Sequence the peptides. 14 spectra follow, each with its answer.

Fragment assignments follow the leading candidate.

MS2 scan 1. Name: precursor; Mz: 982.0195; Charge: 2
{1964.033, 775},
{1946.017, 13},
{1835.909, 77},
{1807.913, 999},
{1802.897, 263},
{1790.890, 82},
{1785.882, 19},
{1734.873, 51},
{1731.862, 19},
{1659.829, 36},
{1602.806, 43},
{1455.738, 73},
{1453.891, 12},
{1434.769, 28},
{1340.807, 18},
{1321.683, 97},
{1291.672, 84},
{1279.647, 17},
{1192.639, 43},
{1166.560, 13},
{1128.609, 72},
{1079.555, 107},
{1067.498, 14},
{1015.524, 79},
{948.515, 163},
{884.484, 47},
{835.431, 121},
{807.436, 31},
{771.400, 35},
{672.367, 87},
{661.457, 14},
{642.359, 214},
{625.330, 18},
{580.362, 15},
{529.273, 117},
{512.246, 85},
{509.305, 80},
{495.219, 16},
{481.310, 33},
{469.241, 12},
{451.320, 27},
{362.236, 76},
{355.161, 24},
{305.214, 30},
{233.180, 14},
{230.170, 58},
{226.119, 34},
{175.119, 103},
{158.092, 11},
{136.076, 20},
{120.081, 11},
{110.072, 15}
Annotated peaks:
120.081,immonium F
136.076,immonium Y
158.092,y1-NH3
175.119,y1
305.214,cleaved tag
355.161,int. PQE
362.236,b1
481.310,a2
509.305,b2
512.246,y4-NH3
529.273,y4
625.330,y5-NH3
642.359,y5
672.367,b3
771.400,y6
807.436,a4
835.431,b4
884.484,y7
948.515,b5
1015.524,y8
1079.555,b6
1128.609,y9
1192.639,b7
1291.672,y10
1321.683,b8
1434.769,b9
ID: (+304.21)-GFYYLMLELPQER - almost certain

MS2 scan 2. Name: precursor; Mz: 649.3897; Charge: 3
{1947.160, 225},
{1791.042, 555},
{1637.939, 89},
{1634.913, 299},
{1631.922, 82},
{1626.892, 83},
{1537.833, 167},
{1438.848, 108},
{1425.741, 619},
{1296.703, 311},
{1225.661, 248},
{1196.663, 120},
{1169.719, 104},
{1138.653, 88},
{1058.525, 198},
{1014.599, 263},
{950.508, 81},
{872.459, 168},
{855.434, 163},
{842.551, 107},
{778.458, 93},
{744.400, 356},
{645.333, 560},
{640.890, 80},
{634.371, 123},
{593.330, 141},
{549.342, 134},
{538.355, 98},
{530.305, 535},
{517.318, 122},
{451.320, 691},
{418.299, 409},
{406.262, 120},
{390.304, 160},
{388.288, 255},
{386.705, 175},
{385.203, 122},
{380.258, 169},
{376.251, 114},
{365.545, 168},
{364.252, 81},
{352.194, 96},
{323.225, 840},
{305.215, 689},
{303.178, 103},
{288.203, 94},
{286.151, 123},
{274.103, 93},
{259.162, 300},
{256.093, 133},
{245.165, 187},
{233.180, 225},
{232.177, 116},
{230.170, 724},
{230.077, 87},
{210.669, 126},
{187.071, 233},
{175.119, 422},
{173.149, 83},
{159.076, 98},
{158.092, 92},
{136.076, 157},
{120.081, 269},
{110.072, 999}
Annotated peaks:
305.215,cleaved tag
390.304,a1
418.299,b1
451.320,y1
549.342,b2
634.371,y6-NH3 2+
1169.719,y5
ID: (+304.21)-LMIDGDK(+304.21)NK(+304.21) - highly likely

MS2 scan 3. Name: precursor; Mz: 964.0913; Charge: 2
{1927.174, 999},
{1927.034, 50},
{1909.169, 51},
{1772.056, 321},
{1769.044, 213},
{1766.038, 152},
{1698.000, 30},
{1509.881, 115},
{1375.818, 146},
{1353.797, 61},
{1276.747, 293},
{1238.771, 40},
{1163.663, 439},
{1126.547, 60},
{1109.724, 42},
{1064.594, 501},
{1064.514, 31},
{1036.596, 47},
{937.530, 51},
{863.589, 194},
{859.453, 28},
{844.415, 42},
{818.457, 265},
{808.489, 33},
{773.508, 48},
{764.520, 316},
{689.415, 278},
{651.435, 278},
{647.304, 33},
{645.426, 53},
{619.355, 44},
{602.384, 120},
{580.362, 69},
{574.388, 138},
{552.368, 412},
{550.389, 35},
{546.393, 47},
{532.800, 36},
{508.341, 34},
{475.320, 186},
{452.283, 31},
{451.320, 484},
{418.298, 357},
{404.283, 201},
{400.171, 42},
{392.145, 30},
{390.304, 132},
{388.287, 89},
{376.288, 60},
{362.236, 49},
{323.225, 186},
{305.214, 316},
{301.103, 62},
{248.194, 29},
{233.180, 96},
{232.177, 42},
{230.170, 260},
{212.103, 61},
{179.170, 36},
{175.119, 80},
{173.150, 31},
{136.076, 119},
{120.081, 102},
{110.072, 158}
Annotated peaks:
120.081,immonium F
305.214,cleaved tag
390.304,a1
392.145,int. DEF
418.298,b1
451.320,y1
475.320,b2
546.393,a3
552.368,y2
574.388,b3
651.435,y3
689.415,b4
764.520,y4
818.457,b5
863.589,y5
1036.596,a7
1064.594,b7
1109.724,y7
1163.663,b8
1238.771,y8
1276.747,b9
1353.797,y9
1375.818,b10
1509.881,y11
1927.174,prec
ID: (+304.21)-IGVDEFVVLVTK(+304.21) - almost certain

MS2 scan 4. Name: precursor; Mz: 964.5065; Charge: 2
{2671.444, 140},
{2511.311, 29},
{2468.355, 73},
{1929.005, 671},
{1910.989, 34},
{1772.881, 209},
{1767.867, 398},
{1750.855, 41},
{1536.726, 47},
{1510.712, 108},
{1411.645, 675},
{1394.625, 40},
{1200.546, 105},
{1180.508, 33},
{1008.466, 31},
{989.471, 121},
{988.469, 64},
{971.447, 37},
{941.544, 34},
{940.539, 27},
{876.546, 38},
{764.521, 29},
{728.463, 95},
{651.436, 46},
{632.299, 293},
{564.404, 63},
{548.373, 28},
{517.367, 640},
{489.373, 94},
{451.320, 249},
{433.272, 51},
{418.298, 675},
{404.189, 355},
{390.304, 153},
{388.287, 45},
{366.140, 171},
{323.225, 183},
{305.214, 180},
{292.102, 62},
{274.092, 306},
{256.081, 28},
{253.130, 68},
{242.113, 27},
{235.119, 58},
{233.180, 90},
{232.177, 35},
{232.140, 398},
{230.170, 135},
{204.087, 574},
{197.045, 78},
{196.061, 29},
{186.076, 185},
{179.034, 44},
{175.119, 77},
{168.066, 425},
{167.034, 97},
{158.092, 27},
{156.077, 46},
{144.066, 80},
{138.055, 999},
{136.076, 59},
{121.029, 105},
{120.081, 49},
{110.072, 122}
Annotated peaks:
158.092,y1-NH3
175.119,y1
232.140,y2
305.214,cleaved tag
390.304,a1
404.189,y4
418.298,b1
489.373,a2
517.367,b2
632.299,y6
728.463,b4
940.539,b6
971.447,y9-NH3
988.469,y9
1200.546,y11
1394.625,y13-NH3
1411.645,y13
1510.712,y14
ID: (+304.21)-LVPNPDQIDLDGDGR - almost certain

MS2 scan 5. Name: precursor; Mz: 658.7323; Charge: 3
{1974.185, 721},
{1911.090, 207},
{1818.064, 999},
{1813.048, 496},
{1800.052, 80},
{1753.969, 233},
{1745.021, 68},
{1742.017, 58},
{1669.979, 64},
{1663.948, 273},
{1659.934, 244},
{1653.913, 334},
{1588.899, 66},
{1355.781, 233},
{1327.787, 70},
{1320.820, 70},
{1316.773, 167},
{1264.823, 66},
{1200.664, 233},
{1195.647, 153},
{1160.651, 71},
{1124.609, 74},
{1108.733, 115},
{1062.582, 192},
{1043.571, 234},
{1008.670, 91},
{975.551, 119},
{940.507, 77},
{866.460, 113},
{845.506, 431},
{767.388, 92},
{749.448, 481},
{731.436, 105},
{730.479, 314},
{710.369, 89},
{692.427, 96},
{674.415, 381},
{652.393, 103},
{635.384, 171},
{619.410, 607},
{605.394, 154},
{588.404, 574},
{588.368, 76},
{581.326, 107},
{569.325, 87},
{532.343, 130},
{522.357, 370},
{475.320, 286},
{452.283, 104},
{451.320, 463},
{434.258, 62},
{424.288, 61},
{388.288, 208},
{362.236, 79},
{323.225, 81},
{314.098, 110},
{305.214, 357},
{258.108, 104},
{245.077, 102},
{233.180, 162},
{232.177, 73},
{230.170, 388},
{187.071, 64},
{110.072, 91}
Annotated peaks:
305.214,cleaved tag
424.288,a1
451.320,y1
452.283,b1
522.357,y2
581.326,b2
619.410,y3
710.369,b3
767.388,b4
866.460,b5
1108.733,y5
1264.823,y7
1327.787,a7
1355.781,b7
1974.185,prec
ID: (+304.21)-FEEGVGK(+304.21)PAK(+304.21) - almost certain

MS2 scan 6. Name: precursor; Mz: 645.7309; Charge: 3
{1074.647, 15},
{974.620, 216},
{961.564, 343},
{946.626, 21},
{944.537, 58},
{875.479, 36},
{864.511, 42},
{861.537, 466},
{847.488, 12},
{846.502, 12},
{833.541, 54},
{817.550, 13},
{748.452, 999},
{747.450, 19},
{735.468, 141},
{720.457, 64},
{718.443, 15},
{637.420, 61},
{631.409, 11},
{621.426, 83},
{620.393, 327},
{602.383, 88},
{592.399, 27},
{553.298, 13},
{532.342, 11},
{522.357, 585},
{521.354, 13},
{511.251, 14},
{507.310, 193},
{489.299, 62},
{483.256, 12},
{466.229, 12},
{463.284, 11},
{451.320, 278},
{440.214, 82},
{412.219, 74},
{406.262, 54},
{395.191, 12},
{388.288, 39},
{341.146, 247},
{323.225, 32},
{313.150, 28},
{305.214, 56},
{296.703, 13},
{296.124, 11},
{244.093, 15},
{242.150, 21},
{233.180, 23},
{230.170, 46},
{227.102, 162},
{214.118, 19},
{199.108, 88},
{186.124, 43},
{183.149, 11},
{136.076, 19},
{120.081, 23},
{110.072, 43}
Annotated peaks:
186.124,int. NV-CO
199.108,int. PE-CO
214.118,int. NV
227.102,int. PE
242.150,int. LQ
244.093,int. EN
305.214,cleaved tag
341.146,int. PEN
406.262,b1
440.214,int. PENV
451.320,y1
489.299,b2-H2O
507.310,b2
511.251,int. PENVA
522.357,y2
592.399,a3
602.383,b3-H2O
620.393,b3
621.426,y3
718.443,y4-NH3
720.457,a4
735.468,y4
748.452,b4
833.541,a5
846.502,y5-H2O
847.488,y5-NH3
861.537,b5
864.511,y5
944.537,y6-NH3
946.626,a6
961.564,y6
974.620,b6
1074.647,y7
ID: (+304.21)-TTLQILPENVAK(+304.21) - almost certain

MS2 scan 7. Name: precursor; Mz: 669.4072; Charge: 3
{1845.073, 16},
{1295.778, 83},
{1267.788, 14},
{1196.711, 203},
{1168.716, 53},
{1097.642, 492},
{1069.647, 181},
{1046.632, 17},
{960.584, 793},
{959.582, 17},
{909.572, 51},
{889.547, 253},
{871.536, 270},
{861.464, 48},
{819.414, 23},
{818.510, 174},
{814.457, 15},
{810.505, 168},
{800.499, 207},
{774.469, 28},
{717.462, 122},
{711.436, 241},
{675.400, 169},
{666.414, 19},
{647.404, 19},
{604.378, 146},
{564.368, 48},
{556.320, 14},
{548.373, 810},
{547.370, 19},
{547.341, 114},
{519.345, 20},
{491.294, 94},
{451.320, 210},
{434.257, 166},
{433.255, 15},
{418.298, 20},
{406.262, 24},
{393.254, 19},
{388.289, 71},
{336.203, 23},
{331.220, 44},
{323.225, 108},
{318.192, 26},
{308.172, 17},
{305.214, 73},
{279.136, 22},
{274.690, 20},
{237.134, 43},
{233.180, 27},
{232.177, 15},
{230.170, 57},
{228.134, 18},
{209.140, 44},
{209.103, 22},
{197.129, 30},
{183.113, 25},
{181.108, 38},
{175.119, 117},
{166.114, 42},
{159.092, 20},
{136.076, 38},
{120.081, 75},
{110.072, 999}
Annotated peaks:
110.072,immonium H
136.076,immonium Y
159.092,immonium W
181.108,int. AH-CO
209.103,int. AH
209.140,int. HV-CO
237.134,int. HV
274.690,y2 2+
305.214,cleaved tag
308.172,int. AHV
336.203,int. HVV
451.320,y1
491.294,b1
548.373,y2
604.378,b2
711.436,y3
717.462,b3
800.499,b4-H2O
810.505,y4
818.510,b4
871.536,b5-H2O
889.547,b5
909.572,y5
960.584,b6
1046.632,y6
1069.647,a7
1097.642,b7
1168.716,a8
1196.711,b8
1267.788,a9
1295.778,b9
ID: (+304.21)-WILTAAHVVYPK(+304.21) - almost certain

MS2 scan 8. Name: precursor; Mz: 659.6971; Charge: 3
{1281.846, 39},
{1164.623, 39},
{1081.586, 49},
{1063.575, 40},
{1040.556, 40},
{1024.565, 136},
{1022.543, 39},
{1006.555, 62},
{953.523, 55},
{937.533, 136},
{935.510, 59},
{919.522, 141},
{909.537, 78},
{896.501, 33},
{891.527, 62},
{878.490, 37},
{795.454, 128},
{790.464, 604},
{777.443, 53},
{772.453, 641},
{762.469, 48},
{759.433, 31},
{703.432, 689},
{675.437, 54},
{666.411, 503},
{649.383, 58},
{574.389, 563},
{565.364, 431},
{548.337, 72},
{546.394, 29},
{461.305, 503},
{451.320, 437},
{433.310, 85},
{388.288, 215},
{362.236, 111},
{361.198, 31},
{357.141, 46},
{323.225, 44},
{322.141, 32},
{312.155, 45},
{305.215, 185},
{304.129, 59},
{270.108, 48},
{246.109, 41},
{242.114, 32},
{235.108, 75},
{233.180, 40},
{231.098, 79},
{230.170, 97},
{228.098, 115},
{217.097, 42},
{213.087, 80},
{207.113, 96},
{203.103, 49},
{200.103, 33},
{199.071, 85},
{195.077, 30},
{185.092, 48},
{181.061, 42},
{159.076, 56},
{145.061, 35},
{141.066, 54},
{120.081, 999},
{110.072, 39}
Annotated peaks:
120.081,immonium F
141.066,int. GT-H2O
145.061,int. SG
159.076,int. GT
203.103,int. TE-CO
207.113,int. SF-CO
213.087,int. TE-H2O
217.097,int. SF-H2O
228.098,int. SGT-H2O
231.098,int. TE
235.108,int. SF
246.109,int. SGT
304.129,int. SFS-H2O
305.215,cleaved tag
322.141,int. SFS
362.236,b1
433.310,a2
451.320,y1
461.305,b2
546.394,a3
548.337,y2-NH3
565.364,y2
574.389,b3
649.383,y3-NH3
666.411,y3
675.437,a4
703.432,b4
762.469,a5
772.453,b5-H2O
777.443,y4-H2O
790.464,b5
795.454,y4
878.490,y5-H2O
896.501,y5
909.537,a6
919.522,b6-H2O
935.510,y6-H2O
937.533,b6
953.523,y6
1006.555,b7-H2O
1022.543,y7-H2O
1024.565,b7
1040.556,y7
1063.575,b8-H2O
1081.586,b8
1164.623,b9-H2O
ID: (+304.21)-GVLESFSGTETNK(+304.21) - almost certain

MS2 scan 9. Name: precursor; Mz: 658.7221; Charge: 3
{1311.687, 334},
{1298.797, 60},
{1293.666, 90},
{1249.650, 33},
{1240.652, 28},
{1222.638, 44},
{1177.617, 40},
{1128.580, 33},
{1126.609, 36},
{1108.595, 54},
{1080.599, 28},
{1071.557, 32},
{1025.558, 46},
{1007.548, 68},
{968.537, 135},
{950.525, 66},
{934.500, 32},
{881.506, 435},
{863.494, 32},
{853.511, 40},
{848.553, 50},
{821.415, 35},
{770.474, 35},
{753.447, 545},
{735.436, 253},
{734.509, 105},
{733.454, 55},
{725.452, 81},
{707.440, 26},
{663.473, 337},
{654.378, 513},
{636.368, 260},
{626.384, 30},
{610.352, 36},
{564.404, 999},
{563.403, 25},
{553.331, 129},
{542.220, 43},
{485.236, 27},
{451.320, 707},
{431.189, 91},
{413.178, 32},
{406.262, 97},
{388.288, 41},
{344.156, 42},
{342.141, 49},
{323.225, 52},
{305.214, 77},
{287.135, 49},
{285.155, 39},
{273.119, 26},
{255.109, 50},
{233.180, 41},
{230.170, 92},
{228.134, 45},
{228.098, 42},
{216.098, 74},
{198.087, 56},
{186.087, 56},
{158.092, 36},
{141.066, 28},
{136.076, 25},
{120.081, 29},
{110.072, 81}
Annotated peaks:
120.081,immonium F
158.092,int. NA-CO
186.087,int. NA
198.087,int. QS-H2O
216.098,int. QS
228.134,int. VQ
255.109,int. QSG-H2O
273.119,int. QSG
285.155,int. NAV
287.135,int. TNA
305.214,cleaved tag
344.156,int. GTNA
406.262,b1
451.320,y1
553.331,b2
564.404,y2
626.384,a3
636.368,b3-H2O
654.378,b3
663.473,y3
725.452,a4
734.509,y4
735.436,b4-H2O
753.447,b4
848.553,y5
853.511,a5
863.494,b5-H2O
881.506,b5
950.525,b6-H2O
968.537,b6
1007.548,b7-H2O
1025.558,b7
1108.595,b8-H2O
1126.609,b8
1222.638,b9-H2O
1240.652,b9
1293.666,b10-H2O
1311.687,b10
ID: (+304.21)-TFTVQSGTNAVLK(+304.21) - almost certain

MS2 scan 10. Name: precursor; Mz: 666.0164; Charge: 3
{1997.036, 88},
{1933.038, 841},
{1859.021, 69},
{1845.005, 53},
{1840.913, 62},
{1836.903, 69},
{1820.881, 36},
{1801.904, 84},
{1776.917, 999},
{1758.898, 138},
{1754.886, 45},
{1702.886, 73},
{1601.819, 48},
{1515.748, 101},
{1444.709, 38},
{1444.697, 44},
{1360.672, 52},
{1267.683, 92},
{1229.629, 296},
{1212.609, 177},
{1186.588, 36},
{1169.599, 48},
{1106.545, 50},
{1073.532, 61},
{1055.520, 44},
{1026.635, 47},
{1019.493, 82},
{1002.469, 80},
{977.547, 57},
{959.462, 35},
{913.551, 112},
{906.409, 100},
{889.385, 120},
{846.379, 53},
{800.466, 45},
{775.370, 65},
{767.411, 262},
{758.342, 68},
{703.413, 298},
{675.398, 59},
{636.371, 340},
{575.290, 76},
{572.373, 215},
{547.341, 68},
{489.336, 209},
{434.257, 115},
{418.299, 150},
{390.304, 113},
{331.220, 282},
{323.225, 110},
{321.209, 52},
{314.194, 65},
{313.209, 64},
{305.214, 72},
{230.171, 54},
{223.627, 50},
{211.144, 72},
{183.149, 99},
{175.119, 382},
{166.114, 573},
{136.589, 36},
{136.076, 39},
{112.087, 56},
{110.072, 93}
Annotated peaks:
112.087,immonium R-NH3
166.114,y2 2+
175.119,y1
183.149,int. PL-CO
211.144,int. PL
223.627,y3 2+
305.214,cleaved tag
313.209,y2-H2O
314.194,y2-NH3
331.220,y2
390.304,a1
418.299,b1
489.336,b2
572.373,b3-CH4SO
575.290,y4
636.371,b3
703.413,b4-CH4SO
758.342,y6-NH3
767.411,b4
775.370,y6
800.466,b5-CH4SO
889.385,y7-NH3
906.409,y7
913.551,b6-CH4SO
977.547,b6
1002.469,y8-NH3
1019.493,y8
1026.635,b7-CH4SO
1212.609,y10-NH3
1229.629,y10
1360.672,y11
1601.819,b12-CH4SO
ID: (+304.21)-IAM(+15.99)MPLLMAEEDRR - almost certain

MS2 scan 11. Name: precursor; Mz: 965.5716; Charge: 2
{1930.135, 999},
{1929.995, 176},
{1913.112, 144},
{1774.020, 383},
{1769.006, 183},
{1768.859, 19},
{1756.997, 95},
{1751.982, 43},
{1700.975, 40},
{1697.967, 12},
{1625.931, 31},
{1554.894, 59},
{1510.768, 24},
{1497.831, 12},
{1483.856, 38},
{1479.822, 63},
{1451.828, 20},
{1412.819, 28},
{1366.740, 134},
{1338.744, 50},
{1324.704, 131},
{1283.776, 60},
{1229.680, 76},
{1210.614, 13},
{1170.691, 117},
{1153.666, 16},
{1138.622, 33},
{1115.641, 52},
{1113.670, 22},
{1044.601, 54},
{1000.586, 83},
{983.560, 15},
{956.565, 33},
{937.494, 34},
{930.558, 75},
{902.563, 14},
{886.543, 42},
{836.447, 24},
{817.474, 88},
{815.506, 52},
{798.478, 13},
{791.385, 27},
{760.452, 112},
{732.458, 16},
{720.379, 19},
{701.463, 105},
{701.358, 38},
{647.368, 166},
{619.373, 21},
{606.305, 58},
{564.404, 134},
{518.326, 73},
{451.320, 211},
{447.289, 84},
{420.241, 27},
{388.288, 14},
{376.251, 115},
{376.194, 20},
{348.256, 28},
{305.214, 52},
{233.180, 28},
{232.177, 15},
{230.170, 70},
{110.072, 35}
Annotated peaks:
110.072,immonium H
305.214,cleaved tag
348.256,a1
376.251,b1
447.289,b2
451.320,y1
518.326,b3
564.404,y2
619.373,a4
647.368,b4
701.463,y3
732.458,a5
760.452,b5
798.478,y4-NH3
815.506,y4
817.474,b6
886.543,y5
902.563,a7
930.558,b7
956.565,prec-H2O 2+
983.560,y6-NH3
1000.586,y6
1044.601,b8
1113.670,y7
1115.641,b9
1153.666,y8-NH3
1170.691,y8
1229.680,b10
1283.776,y9
1338.744,a11
1366.740,b11
1412.819,y10
1451.828,a12
1479.822,b12
1483.856,y11
1554.894,y12
1930.135,prec
ID: (+304.21)-AAAEIGINANHIK(+304.21) - almost certain

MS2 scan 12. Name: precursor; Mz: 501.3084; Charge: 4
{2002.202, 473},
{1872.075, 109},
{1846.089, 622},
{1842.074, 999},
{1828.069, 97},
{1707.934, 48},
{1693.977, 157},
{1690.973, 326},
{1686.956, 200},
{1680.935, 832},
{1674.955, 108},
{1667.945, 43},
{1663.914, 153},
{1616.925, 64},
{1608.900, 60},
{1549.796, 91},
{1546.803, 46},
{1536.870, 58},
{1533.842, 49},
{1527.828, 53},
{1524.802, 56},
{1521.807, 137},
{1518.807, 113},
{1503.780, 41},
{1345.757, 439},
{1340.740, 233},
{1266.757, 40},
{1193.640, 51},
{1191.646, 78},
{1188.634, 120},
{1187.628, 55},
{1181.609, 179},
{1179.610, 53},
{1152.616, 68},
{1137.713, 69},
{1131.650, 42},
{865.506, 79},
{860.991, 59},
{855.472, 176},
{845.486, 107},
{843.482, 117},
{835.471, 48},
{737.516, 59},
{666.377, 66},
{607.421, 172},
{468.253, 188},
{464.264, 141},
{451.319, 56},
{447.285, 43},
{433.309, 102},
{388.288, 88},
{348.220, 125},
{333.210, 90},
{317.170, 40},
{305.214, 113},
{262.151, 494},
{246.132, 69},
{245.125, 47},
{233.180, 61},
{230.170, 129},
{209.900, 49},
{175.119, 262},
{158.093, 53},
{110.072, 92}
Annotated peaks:
158.093,y1-NH3
175.119,y1
305.214,cleaved tag
607.421,y2
737.516,b1
865.506,y4
1137.713,b5
1152.616,y7
1266.757,b6
2002.202,prec
ID: (+304.21)-K(+304.21)IGTEEEK(+304.21)R - highly likely

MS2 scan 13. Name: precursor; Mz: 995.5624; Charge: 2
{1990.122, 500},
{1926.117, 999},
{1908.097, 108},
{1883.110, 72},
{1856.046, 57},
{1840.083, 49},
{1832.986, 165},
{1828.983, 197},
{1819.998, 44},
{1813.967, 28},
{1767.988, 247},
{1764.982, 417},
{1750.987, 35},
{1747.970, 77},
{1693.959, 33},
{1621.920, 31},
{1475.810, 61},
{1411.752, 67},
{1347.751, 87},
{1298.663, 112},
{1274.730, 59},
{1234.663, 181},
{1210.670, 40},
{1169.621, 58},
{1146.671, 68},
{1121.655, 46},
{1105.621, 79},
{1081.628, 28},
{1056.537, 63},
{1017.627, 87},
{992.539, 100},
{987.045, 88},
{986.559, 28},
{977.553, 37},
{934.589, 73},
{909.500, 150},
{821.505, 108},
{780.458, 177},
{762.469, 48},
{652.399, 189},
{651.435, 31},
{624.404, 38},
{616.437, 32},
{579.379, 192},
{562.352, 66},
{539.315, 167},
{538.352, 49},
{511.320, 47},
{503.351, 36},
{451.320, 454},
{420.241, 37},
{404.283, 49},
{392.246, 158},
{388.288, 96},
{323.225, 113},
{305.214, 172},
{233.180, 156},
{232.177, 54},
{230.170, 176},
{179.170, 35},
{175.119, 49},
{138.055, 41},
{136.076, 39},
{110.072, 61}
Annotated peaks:
305.214,cleaved tag
392.246,b1
451.320,y1
511.320,a2
539.315,b2
562.352,y2-NH3
579.379,y2
624.404,a3
652.399,b3
780.458,b4
821.505,y4
909.500,b5
934.589,y5
986.559,prec-H2O 2+
987.045,prec-NH3 2+
992.539,b6-CH4SO
1017.627,y6-CH4SO
1056.537,b6
1081.628,y6
1105.621,b7-CH4SO
1146.671,y7-CH4SO
1169.621,b7
1210.670,y7
1234.663,b8-CH4SO
1274.730,y8-CH4SO
1298.663,b8
1347.751,b9-CH4SO
1411.752,b9
1475.810,b10-CH4SO
1990.122,prec
ID: (+304.21)-SFLQEM(+15.99)LEIQK(+304.21) - almost certain

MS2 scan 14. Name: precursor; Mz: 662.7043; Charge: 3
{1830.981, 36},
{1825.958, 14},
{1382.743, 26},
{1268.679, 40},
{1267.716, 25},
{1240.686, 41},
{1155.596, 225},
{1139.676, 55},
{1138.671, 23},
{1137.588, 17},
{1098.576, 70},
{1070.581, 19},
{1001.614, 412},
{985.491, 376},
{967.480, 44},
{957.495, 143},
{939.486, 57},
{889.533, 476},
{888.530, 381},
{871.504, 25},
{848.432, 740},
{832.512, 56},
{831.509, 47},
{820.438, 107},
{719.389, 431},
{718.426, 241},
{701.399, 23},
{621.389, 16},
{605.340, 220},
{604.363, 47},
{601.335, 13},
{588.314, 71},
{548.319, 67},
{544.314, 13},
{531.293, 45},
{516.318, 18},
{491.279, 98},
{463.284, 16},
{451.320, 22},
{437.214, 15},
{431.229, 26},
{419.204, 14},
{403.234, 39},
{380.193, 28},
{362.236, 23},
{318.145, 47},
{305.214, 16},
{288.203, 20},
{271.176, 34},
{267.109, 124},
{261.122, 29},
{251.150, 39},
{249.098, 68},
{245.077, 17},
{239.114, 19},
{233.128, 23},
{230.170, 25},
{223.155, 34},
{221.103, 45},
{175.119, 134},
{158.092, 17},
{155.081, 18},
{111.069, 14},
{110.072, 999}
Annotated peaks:
110.072,immonium H
155.081,int. GP
158.092,y1-NH3
175.119,y1
223.155,int. HL-CO
233.128,int. PY-CO
239.114,int. EH-CO
245.077,int. DE
249.098,int. EH-H2O
251.150,int. HL
261.122,int. PY
267.109,int. EH
271.176,y2-NH3
288.203,y2
305.214,cleaved tag
318.145,int. GPY
362.236,b1
380.193,int. EHL
431.229,int. LGPY
437.214,int. EHLG
463.284,a2
491.279,b2
531.293,y4-NH3
548.319,y4
588.314,y5-NH3
604.363,b3
605.340,y5
701.399,y6-NH3
718.426,y6
719.389,b4
820.438,a5
831.509,y7
848.432,b5
871.504,y8-NH3
888.530,y8
957.495,a6
967.480,b6-H2O
985.491,b6
1001.614,y9
1070.581,a7
1098.576,b7
1137.588,b8-H2O
1138.671,y10
1155.596,b8
1240.686,a9
1267.716,y11
1268.679,b9
1382.743,y12
ID: (+304.21)-GELDEHLGILGPYIR - almost certain

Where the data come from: Sample species: Python bivittatus. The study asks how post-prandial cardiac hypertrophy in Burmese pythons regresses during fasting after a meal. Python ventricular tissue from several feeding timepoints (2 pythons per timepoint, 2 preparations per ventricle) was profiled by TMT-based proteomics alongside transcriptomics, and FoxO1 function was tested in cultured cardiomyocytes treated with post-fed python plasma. Cleavage enzyme: trypsin. The instrument in this experiment was Q Exactive HF-X. Processing: isotope clusters collapsed and converted to charge 1; other peaks left as measured.